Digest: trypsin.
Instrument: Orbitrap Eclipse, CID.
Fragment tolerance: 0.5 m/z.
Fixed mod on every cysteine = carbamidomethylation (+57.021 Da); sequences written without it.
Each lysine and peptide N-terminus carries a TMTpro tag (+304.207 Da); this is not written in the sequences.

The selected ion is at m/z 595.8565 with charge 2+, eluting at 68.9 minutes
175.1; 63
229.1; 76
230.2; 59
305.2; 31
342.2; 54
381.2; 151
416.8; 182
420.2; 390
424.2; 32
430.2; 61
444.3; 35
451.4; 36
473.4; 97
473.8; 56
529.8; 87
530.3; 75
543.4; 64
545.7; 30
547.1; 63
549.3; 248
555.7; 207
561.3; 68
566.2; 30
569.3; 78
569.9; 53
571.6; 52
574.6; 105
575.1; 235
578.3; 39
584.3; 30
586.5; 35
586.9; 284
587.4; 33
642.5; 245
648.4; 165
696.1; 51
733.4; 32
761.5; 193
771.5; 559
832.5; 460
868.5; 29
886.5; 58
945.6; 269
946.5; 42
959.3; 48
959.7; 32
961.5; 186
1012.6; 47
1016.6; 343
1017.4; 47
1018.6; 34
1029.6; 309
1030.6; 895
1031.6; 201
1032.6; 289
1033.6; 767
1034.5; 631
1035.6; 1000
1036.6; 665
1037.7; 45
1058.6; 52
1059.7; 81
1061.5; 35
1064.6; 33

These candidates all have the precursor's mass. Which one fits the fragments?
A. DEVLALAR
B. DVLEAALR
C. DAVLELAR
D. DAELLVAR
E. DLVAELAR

DEVLALAR, listed as A.

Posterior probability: 99%
Ion assignments: 175.1 is y1, 229.1 is y2-NH3, 342.2 is y3-NH3, 420.2 is b1, 430.2 is y4, 543.4 is y5, 549.3 is b2, 586.9 is p-H2O 2+, 642.5 is y6, 648.4 is b3, 761.5 is b4, 771.5 is y7, 832.5 is b5, 945.6 is b6, 946.5 is b6 isotope, 1016.6 is b7